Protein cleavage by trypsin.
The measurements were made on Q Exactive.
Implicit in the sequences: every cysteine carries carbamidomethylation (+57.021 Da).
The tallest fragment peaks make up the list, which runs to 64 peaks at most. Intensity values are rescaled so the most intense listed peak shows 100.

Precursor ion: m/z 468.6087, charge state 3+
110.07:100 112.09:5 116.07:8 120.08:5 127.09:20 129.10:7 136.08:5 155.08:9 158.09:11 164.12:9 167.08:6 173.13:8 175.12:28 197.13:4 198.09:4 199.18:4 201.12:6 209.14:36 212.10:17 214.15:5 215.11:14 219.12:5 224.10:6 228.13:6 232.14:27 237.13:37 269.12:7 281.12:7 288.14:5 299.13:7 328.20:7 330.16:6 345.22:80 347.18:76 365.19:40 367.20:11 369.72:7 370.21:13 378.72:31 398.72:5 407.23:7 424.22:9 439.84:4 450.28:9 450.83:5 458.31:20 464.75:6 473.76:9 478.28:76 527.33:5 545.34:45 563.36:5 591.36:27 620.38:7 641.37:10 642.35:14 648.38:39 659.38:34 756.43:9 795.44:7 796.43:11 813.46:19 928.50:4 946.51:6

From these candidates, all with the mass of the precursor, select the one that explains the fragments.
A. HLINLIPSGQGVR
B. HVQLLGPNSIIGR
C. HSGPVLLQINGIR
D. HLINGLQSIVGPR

HVQLLGPNSIIGR, candidate B.

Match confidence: 0.99
Peaks accounted for: 110.07 is immonium H, 112.09 is immonium R-NH3, 127.09 is GP-CO internal, 155.08 is GP internal, 158.09 is y1-NH3, 173.13 is SI-CO internal, 175.12 is y1, 201.12 is SI internal, 209.14 is a2, 212.10 is PN internal, 215.11 is y2-NH3, 219.12 is b2-H2O, 228.13 is VQ internal, 232.14 is y2, 237.13 is b2, 269.12 is GPN internal, 281.12 is PNS-H2O internal, 299.13 is PNS internal, 328.20 is y3-NH3, 345.22 is y3, 347.18 is b3-H2O, 365.19 is b3, 369.72 is y7-H2O++, 370.21 is y7-NH3++, 378.72 is y7++, 398.72 is y8-NH3++, 407.23 is y8++, 450.28 is a4, 458.31 is y4, 464.75 is b9-H2O++, 473.76 is b9++, 478.28 is b4, 527.33 is y5-H2O, 545.34 is y5, 563.36 is a5, 591.36 is b5, 620.38 is a6, 641.37 is y6-H2O, 642.35 is y6-NH3, 648.38 is b6, 659.38 is y6, 756.43 is y7, 795.44 is y8-H2O, 796.43 is y8-NH3, 813.46 is y8, 928.50 is b9-H2O, 946.51 is b9